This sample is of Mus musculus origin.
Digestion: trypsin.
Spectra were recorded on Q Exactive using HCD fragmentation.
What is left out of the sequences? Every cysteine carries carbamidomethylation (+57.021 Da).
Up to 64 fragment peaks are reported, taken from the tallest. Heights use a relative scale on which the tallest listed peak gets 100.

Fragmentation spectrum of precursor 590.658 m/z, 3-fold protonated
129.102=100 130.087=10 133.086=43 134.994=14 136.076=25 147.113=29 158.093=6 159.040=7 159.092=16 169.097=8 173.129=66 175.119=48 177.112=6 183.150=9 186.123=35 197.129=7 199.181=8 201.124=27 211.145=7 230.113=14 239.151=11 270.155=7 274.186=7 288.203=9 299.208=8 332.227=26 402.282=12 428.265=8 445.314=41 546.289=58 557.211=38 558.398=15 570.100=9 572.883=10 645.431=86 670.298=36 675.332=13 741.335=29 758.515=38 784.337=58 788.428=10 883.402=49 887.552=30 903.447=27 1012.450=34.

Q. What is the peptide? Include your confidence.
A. (carb)-DFNHINVELSLLGKK (confidence 85%); none of these (confidence 15%)

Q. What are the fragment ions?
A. 129.102 is y1-H2O; 645.431 is y6; 173.129 is internal LS-CO; 784.337 is b6; 883.402 is b7; 445.314 is y4; 557.211 is b4; 758.515 is y7; 670.298 is b5; 186.123 is internal GK; 1012.450 is b8; 887.552 is y8; 147.113 is y1; 201.124 is internal LS; 332.227 is y3; 558.398 is y5; 130.087 is y1-NH3; 299.208 is internal LGK; 159.040 is b1

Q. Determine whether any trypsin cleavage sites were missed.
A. Missed cleavages: 1; C-terminal to K14.

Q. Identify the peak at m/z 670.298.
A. Ion: b5. m/z: 670.298. Corresponds to the first 5 residues (DFNHI), charge 1+.

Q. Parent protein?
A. Large ribosomal subunit protein uL6 (Rpl9, P51410), residues 37 to 51; the same sequence is also encoded elsewhere (other genes: 1).